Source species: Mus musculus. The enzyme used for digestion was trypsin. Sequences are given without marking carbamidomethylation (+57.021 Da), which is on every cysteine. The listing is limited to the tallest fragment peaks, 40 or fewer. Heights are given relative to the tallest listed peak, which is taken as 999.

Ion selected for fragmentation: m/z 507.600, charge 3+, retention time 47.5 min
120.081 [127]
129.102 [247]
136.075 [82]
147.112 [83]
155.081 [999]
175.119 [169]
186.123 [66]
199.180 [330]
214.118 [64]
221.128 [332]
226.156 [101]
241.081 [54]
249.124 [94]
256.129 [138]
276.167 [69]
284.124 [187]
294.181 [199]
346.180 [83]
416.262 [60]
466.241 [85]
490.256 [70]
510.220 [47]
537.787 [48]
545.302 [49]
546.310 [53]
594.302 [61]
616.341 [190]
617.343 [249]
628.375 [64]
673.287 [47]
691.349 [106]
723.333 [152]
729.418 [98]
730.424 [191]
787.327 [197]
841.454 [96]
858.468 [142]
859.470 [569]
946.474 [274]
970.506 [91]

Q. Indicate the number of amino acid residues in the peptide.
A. Length: 13 residues.

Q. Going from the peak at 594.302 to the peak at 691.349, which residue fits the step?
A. Observed difference: 97.047. Matching residue: proline (P). Residue mass: 97.053.

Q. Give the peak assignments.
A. 221.128 -> a2+, 946.474 -> y8+, 175.119 -> y1+, 256.129 -> int. PAS, 120.081 -> imm. F, 691.349 -> y5+, 249.124 -> b2+, 466.241 -> y3+, 346.180 -> y5++, 136.075 -> imm. Y, 594.302 -> y4+, 537.787 -> y9++

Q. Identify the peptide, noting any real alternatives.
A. TFTPKPASPQYQR
Estimated probability: 99%
Could also be: nothing close

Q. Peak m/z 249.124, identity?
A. Assignment for m/z 249.124: b2+, i.e. the first 2 residues (TF), charge 1+.